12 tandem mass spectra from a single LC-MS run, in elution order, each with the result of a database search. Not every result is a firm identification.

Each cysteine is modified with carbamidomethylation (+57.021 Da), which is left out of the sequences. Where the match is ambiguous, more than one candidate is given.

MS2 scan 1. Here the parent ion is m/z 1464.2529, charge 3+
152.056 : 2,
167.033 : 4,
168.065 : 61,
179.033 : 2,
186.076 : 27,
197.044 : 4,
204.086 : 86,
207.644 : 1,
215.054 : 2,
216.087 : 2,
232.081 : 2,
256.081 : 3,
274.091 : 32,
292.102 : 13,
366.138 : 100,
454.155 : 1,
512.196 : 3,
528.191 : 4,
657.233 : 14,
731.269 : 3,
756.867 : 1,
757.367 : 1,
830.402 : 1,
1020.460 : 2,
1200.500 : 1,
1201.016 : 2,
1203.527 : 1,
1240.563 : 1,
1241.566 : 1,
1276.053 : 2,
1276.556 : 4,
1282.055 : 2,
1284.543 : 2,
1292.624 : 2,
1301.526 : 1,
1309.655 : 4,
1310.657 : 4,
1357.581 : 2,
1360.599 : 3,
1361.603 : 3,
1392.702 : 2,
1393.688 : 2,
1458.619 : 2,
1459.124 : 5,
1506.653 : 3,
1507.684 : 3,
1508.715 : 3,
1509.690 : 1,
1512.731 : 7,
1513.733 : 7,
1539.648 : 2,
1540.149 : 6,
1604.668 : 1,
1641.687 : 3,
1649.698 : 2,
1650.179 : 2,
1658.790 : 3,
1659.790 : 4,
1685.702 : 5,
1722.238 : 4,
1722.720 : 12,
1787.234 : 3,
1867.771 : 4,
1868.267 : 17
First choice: unidentified

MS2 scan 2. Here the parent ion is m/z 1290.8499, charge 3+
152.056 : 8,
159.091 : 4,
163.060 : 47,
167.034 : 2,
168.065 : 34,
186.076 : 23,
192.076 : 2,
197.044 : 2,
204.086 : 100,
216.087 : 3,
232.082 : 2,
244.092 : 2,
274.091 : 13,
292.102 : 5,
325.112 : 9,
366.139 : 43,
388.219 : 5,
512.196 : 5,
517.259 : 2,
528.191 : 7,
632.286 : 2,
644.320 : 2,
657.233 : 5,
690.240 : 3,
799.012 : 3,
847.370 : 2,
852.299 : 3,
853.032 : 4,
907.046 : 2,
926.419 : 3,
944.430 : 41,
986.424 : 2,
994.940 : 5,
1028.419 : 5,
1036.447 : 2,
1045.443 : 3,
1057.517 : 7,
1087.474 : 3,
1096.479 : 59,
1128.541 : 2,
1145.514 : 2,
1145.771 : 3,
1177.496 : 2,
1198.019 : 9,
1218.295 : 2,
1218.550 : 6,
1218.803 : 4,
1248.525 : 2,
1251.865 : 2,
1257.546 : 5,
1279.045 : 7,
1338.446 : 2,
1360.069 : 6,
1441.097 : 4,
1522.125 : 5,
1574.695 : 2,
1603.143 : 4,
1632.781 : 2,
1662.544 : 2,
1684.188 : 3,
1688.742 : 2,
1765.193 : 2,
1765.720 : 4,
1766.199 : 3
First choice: WNNTGCQALPSQDEGPSK carrying about 1882 Da of N-glycan of unsettled composition
Posterior probability: 0.90
Runners-up: -
Peak annotations:
159.091  W immonium
168.065  oxonium HexNAc-2H2O
186.076  oxonium HexNAc-H2O
204.086  oxonium HexNAc
244.092  QD internal
274.091  oxonium NeuAc-H2O
292.102  oxonium NeuAc
366.139  oxonium HexHexNAc
388.219  y4
512.196  oxonium HexHexNAcFuc
517.259  y5
528.191  oxonium Hex2HexNAc
632.286  y6
657.233  oxonium HexHexNAcNeuAc
799.012  Y2 3+
847.370  y8
853.032  Y3 3+
907.046  Y4 3+
926.419  y9-H2O
944.430  y9
994.940  Y0 2+
1028.419  b9-NH3
1045.443  b9
1057.517  y10
1096.479  Y1 2+
1128.541  y11
1198.019  Y2 2+
1279.045  Y3 2+
1360.069  Y4 2+
1441.097  Y5 2+
1574.695  y15
1688.742  y16

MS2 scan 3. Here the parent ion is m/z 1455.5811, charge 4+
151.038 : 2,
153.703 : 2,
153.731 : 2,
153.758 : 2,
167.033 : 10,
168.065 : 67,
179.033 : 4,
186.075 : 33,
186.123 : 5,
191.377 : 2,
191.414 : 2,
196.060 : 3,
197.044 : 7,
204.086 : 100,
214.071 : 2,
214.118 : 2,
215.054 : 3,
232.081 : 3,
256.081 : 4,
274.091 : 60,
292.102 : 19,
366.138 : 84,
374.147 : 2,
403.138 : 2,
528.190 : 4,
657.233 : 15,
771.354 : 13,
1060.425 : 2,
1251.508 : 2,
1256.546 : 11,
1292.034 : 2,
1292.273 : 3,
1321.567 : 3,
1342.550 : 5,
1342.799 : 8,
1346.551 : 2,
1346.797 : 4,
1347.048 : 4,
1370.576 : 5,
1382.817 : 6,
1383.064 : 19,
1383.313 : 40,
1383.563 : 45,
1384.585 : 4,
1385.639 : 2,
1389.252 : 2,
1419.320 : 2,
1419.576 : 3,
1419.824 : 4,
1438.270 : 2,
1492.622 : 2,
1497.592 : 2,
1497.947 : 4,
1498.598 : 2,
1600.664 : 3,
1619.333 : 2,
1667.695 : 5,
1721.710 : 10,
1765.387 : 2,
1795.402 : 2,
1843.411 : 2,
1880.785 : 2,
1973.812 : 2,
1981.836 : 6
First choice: unidentified

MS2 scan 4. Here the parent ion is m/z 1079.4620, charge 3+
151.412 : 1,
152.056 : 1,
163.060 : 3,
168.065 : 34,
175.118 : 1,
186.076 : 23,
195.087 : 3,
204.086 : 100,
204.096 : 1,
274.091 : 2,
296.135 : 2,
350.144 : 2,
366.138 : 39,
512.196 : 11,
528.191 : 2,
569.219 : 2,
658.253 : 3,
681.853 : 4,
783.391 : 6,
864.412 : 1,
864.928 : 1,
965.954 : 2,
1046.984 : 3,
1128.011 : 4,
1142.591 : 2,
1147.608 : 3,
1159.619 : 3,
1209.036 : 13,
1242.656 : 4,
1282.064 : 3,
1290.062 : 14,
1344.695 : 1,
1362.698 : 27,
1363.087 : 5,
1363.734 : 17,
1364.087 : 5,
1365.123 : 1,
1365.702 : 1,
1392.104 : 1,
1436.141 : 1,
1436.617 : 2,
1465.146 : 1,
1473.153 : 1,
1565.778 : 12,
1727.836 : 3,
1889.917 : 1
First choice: GHTLTLNFTR with an N-glycan of about 2077 Da, composition not settled
Posterior probability: 0.90
Runners-up: -
Peak annotations:
168.065  oxonium HexNAc-2H2O
175.118  y1
186.076  oxonium HexNAc-H2O
195.087  b2
204.086  oxonium HexNAc
296.135  b3
366.138  oxonium HexHexNAc
512.196  oxonium HexHexNAcFuc
528.191  oxonium Hex2HexNAc
681.853  Y1 2+
783.391  Y2 2+
864.412  Y3 2+
1159.619  Y0
1362.698  Y1
1565.778  Y2
1727.836  Y3
1889.917  Y4

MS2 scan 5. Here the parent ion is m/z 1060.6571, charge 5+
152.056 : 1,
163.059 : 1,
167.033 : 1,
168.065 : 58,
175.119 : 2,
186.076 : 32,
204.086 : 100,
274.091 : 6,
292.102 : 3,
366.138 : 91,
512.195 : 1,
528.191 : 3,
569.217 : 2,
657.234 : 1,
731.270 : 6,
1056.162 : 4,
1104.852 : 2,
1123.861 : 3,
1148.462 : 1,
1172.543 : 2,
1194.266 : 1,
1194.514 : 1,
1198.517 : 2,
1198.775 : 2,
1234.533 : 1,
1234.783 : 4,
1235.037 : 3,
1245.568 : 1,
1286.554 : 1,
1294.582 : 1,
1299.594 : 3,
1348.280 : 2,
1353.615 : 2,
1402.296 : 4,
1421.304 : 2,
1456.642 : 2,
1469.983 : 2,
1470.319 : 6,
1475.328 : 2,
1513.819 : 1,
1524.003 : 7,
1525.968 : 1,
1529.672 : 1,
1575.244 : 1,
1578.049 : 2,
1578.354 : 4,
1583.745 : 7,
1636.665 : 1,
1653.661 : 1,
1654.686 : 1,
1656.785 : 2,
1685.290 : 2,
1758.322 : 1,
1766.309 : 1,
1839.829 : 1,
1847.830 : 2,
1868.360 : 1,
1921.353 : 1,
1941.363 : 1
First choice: unassigned

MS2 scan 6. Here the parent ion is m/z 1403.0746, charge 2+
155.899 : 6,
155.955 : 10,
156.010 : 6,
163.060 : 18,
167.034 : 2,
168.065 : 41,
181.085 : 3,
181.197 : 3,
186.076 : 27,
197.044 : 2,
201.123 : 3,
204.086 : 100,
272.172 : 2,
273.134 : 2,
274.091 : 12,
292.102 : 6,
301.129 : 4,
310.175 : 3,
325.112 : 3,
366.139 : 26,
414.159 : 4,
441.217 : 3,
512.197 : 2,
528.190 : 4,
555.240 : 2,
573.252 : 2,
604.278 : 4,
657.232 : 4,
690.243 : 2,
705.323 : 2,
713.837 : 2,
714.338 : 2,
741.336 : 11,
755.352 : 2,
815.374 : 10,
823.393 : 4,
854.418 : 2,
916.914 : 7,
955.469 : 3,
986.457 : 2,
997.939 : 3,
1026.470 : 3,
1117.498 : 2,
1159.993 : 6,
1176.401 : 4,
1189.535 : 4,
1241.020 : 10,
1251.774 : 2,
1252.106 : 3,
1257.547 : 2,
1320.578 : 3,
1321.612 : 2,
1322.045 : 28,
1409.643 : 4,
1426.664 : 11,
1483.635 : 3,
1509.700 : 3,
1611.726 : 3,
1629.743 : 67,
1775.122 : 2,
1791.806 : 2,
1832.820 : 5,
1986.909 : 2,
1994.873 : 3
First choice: DLNETIHYMYK carrying about 1378 Da of N-glycan of unsettled composition
Posterior probability: 0.90
Runners-up: -
Peak annotations:
168.065  oxonium HexNAc-2H2O
186.076  oxonium HexNAc-H2O
201.123  a2
204.086  oxonium HexNAc
273.134  HY-CO internal
301.129  HY internal
310.175  y2
366.139  oxonium HexHexNAc
441.217  y3
528.190  oxonium Hex2HexNAc
555.240  b5-H2O
573.252  b5
604.278  y4
713.837  Y0 2+
714.338  Y0 2+ isotope
741.336  y5
815.374  Y1 2+
823.393  b7
854.418  y6
916.914  Y2 2+
955.469  y7
986.457  b8
997.939  Y3 2+
1117.498  b9
1159.993  Y5 2+
1426.664  Y0
1629.743  Y1
1832.820  Y2
1994.873  Y3

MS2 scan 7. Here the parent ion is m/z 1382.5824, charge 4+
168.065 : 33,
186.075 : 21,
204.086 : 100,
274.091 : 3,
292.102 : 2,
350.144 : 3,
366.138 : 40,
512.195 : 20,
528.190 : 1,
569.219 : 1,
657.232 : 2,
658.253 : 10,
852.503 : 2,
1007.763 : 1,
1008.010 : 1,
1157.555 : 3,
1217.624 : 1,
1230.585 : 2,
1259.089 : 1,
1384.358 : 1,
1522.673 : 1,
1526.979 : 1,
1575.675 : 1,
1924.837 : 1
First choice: unknown

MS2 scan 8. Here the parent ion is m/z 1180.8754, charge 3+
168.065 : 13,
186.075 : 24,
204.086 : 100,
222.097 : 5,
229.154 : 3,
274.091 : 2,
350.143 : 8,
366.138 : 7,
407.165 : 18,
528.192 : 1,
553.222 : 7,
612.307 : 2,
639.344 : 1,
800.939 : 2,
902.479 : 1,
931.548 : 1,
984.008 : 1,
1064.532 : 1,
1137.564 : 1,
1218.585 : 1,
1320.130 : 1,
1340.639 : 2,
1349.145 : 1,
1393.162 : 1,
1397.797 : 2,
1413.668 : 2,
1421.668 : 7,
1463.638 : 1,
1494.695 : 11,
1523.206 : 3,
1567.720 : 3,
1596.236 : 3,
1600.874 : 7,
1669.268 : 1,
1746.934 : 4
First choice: no reliable match

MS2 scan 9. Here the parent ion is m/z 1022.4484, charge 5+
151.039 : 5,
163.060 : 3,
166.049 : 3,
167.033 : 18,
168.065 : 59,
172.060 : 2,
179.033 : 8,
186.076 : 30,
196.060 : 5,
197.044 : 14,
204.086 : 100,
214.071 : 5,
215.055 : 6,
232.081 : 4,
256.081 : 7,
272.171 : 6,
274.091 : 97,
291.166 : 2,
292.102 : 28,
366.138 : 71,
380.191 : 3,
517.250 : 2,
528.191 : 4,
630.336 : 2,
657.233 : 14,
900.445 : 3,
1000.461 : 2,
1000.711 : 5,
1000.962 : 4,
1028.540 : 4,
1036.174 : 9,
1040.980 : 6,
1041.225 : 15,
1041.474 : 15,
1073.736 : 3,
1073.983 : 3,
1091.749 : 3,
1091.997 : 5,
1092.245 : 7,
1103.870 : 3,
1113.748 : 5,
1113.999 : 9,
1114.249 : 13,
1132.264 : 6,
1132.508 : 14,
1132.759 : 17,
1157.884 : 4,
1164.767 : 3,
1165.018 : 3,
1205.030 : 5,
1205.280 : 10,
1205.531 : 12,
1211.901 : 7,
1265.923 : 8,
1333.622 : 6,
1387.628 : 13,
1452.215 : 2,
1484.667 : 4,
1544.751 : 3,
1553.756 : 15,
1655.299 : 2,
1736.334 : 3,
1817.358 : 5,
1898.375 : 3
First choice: ELHHLQEQN(HexNAc4Hex5NeuAc2)VSNAFLDKGEFYIGSK
Posterior probability: 0.90
Runners-up: -
Peak annotations:
168.065  oxonium HexNAc-2H2O
186.076  oxonium HexNAc-H2O
204.086  oxonium HexNAc
274.091  oxonium NeuAc-H2O
291.166  y3
292.102  oxonium NeuAc
366.138  oxonium HexHexNAc
380.191  b3
517.250  b4
528.191  oxonium Hex2HexNAc
630.336  b5
657.233  oxonium HexHexNAcNeuAc
900.445  y8
1028.540  y9
1036.174  Y1 3+
1103.870  Y2 3+
1157.884  Y3 3+
1211.901  Y4 3+
1265.923  Y5 3+
1452.215  Y0 2+
1553.756  Y1 2+
1655.299  Y2 2+
1736.334  Y3 2+
1817.358  Y4 2+
1898.375  Y5 2+

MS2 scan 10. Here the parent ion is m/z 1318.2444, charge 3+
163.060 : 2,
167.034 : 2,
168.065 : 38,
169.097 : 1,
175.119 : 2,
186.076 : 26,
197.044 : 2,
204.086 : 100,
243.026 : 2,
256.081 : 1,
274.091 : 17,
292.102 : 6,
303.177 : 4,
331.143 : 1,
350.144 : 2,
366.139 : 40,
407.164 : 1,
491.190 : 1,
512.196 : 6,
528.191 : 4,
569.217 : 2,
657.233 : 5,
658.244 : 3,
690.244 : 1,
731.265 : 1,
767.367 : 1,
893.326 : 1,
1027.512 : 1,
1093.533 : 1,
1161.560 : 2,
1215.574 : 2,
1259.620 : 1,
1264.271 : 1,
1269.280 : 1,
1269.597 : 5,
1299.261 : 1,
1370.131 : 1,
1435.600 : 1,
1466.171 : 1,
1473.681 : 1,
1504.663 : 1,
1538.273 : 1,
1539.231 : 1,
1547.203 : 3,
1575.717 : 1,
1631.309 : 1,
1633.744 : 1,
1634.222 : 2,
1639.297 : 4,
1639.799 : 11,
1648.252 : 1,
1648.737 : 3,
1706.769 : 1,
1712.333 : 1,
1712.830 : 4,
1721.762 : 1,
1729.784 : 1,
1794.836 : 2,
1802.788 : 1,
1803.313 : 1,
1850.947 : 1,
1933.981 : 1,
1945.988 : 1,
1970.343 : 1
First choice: GLCVLSVGAN(HexNAc5Hex4Fuc1NeuAc1)LTTFDGAR with an M+1 precursor
Posterior probability: 0.90
Runners-up: -
Peak annotations:
168.065  oxonium HexNAc-2H2O
175.119  y1
186.076  oxonium HexNAc-H2O
204.086  oxonium HexNAc
274.091  oxonium NeuAc-H2O
292.102  oxonium NeuAc
303.177  y3
331.143  b3
366.139  oxonium HexHexNAc
512.196  oxonium HexHexNAcFuc
528.191  oxonium Hex2HexNAc
657.233  oxonium HexHexNAcNeuAc
767.367  y7
1027.512  Y1 2+
1850.947  Y0

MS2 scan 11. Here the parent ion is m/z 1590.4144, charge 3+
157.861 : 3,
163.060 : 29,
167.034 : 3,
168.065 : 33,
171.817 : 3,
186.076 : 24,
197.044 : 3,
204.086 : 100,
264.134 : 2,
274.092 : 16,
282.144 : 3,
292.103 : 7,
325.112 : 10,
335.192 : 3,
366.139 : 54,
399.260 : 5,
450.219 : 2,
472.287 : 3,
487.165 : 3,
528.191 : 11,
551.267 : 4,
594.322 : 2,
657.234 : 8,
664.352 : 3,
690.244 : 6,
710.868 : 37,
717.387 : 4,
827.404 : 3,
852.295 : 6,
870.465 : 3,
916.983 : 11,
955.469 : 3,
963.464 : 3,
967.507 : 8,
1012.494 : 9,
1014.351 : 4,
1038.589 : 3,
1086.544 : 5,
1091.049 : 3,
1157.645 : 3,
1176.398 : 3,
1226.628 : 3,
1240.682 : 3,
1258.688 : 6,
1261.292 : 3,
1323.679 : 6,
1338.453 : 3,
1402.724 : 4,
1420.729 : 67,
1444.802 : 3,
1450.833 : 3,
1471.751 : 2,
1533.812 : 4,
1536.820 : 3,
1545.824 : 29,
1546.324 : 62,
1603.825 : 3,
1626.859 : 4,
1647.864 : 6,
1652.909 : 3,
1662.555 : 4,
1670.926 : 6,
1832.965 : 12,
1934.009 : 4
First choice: no confident match

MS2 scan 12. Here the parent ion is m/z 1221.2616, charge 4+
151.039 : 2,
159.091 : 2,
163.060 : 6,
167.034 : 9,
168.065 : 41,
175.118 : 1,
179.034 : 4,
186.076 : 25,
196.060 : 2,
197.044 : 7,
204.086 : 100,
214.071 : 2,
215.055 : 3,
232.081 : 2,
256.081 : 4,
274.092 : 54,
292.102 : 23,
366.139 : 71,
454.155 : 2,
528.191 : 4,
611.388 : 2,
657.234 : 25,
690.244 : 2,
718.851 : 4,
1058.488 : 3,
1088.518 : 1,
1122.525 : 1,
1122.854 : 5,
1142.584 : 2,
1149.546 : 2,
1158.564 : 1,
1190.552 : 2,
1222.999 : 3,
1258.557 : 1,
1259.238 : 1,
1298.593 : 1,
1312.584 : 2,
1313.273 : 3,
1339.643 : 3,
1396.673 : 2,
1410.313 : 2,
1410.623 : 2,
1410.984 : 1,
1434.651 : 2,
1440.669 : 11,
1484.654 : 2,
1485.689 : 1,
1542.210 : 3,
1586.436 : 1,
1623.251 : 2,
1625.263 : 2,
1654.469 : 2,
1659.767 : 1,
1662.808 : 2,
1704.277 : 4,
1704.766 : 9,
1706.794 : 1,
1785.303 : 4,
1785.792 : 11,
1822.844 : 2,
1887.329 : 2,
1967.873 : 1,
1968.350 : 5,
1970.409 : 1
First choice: unknown

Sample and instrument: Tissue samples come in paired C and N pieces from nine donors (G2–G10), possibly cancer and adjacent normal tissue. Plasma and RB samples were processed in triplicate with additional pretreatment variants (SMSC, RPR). Proteins were subjected to digestion with trypsin. Fragmentation was carried out by HCD.